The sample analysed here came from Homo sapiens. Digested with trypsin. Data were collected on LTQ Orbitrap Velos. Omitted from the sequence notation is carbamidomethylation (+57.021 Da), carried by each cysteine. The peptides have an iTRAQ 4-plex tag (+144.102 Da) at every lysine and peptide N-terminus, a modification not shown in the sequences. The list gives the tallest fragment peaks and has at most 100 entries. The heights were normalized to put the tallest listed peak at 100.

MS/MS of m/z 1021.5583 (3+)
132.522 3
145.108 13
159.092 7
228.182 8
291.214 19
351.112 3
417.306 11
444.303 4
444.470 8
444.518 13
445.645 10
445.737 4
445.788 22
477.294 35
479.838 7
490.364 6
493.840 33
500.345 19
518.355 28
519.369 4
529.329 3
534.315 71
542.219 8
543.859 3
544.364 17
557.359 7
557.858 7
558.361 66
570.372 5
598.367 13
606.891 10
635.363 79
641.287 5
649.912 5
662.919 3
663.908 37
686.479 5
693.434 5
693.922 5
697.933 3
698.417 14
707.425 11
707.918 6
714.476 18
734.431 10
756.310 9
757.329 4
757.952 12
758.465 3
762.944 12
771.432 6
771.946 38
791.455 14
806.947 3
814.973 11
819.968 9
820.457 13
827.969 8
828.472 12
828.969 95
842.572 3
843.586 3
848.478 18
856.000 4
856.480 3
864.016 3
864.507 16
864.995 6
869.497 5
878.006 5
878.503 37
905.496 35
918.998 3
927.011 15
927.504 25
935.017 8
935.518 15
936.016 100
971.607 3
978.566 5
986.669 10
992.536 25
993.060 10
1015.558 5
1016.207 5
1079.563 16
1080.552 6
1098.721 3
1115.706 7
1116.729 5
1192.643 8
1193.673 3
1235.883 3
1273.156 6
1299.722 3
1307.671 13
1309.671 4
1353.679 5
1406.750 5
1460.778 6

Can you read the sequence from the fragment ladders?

The precursor at m/z 1021.5583, charge 3+, has a neutral mass of 3061.653 Da.

The y series is read from the C-terminus and starts from water plus a proton (19.018):
y1 291.214: +272.196 = K(+144.10)
y2 477.294: +186.080 = W
y3 534.315: +57.021 = G
y4 635.363: +101.048 = T
y5 734.431: +99.068 = V
y6 791.455: +57.024 = G
y7 848.478: +57.023 = G
y8 905.496: +57.018 = G
y9 992.536: +87.040 = S
y10 1079.563: +87.027 = S
y11 1192.643: +113.080 = L/I
y12 1307.671: +115.028 = D
y13 1406.750: +99.079 = V
Whole peptide (MH+) minus the last y ion: 1655.91 = residues left unassigned

b ladder, read from the N-terminal end, beginning with a proton (1.007):
b1 417.306: +416.299 = K(+144.10) with the terminal +144.10
b2 518.355: +101.049 = T
b4 714.476: +196.121 = a gap consistent with P + V
b5 986.669: +272.193 = K(+144.10)
b6 1115.706: +129.037 = E

Across the two ladders, b 1115.706 to the complement of y 1406.750: 541.21 = residues left unassigned

Sequence with mass gaps: KT{196.121}KE{541.21}VDLSSGGGVTGWK. Mass does not tell L from I, so L stands for either.

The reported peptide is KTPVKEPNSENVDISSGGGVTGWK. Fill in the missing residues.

196.121 = PV (calculated 196.121)
541.21 = PNSEN (calculated 541.213)
The whole peptide comes to 3061.653 Da, against 3061.653 measured.

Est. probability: 0.99
Annotated peaks: cleaved tag = 145.11, imm. W = 159.09, y1 = 291.21, b1 = 417.31, y2 = 477.29, a2 = 490.36, b5^2+ = 493.84, b2-H2O = 500.35, b2 = 518.36, y3 = 534.32, PNSEN internal = 542.22, b6^2+ = 558.36, TPVK internal = 570.37, b7-NH3^2+ = 598.37, b7^2+ = 606.89, y4 = 635.36, PNSENV internal = 641.29, b8^2+ = 663.91, a4 = 686.48, b9-H2O^2+ = 698.42, b9^2+ = 707.43, b4 = 714.48, y5 = 734.43, b10-H2O^2+ = 762.94, b10^2+ = 771.95, y6 = 791.46, b11-H2O^2+ = 819.97, b11-NH3^2+ = 820.46, b11^2+ = 828.97, y7 = 848.48, b12-H2O^2+ = 869.50, b12^2+ = 878.50, y8 = 905.50, b13-H2O^2+ = 927.01, b13-NH3^2+ = 927.50, b13^2+ = 936.02, b5 = 986.67, y9 = 992.54, p-H2O^3+ = 1015.56, y10 = 1079.56, b6 = 1115.71, y11 = 1192.64, y22^2+ = 1273.16, y12 = 1307.67, y13 = 1406.75